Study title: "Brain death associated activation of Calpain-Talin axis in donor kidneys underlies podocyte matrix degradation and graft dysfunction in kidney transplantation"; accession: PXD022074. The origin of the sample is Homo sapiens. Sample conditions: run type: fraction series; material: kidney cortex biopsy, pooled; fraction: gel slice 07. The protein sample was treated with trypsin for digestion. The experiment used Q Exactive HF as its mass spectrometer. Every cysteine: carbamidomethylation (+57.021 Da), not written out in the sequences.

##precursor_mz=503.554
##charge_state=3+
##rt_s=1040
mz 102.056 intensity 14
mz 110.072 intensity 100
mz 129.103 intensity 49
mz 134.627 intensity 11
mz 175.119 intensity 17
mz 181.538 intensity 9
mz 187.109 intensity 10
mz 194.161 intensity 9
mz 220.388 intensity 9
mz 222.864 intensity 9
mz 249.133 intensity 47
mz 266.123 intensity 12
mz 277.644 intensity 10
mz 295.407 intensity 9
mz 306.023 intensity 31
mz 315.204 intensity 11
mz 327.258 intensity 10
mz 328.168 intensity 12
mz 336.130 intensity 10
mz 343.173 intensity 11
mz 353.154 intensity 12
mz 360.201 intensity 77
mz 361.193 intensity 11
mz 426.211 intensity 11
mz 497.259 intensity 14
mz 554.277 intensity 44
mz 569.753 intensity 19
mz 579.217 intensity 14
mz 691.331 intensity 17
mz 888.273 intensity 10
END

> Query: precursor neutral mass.
Neutral mass = 3 × (m/z − 1.00728) = 1507.640 Da.

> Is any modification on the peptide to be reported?
No modifications to list.

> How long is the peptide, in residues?
Its length is 13 residues.

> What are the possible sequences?
QSHQDEETGHGQR
How sure: firm, 99%

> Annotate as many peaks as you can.
175.119 [y1 +R], 360.201 [y3 +GQ], 497.259 [y4 +H], 249.133 [y4(2+)], 554.277 [y5 +G], 277.644 [y5(2+)], 328.168 [y6(2+) +T], 353.154 [b3 +QSH], 343.173 [y3-NH3], 569.753 [y10-H2O(2+)], 336.130 [b3-NH3], 579.217 [b5-NH3], 102.056 [imm(E)], 110.072 [imm(H)]

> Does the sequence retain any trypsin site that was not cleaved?
None.